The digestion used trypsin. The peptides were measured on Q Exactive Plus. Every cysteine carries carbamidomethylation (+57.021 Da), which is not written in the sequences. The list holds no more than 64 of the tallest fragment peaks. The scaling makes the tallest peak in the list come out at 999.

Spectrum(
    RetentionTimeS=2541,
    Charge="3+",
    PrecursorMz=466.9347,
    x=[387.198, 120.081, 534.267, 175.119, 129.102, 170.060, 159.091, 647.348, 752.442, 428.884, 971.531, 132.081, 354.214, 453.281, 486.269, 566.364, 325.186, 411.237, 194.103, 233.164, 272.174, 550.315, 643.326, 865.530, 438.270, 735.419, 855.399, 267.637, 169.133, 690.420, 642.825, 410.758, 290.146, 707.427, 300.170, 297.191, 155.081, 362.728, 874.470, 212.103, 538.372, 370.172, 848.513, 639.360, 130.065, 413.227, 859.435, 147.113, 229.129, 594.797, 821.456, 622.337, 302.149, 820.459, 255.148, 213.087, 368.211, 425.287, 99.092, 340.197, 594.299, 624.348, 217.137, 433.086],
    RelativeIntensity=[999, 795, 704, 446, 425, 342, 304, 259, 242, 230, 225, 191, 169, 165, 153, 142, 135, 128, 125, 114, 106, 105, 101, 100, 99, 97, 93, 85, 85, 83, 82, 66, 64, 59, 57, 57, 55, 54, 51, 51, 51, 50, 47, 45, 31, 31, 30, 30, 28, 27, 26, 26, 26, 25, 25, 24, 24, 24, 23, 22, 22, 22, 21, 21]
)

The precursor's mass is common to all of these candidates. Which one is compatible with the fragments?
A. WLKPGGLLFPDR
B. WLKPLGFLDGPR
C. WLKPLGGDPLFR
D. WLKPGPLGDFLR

It is A, WLKPGGLLFPDR.

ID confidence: 0.99
Explained peaks: 120.081 (imm(F)) | 155.081 (int PG) | 159.091 (imm(W)) | 175.119 (y1) | 194.103 (y3^2) | 212.103 (int PGG) | 213.087 (int PD) | 267.637 (y4^2) | 272.174 (a2) | 290.146 (y2) | 300.170 (b2) | 325.186 (int PGGL) | 340.197 (int KPGG) | 368.211 (b7-17^2) | 370.172 (y3-17) | 387.198 (y3) | 411.237 (b3-17) | 438.270 (int PGGLL) | 486.269 (y9^2) | 534.267 (y4) | 550.315 (y10^2) | 622.337 (b6-17) | 639.360 (b6) | 647.348 (y5) | 735.419 (b7-17) | 752.442 (b7) | 865.530 (b8) | 874.470 (y8) | 971.531 (y9)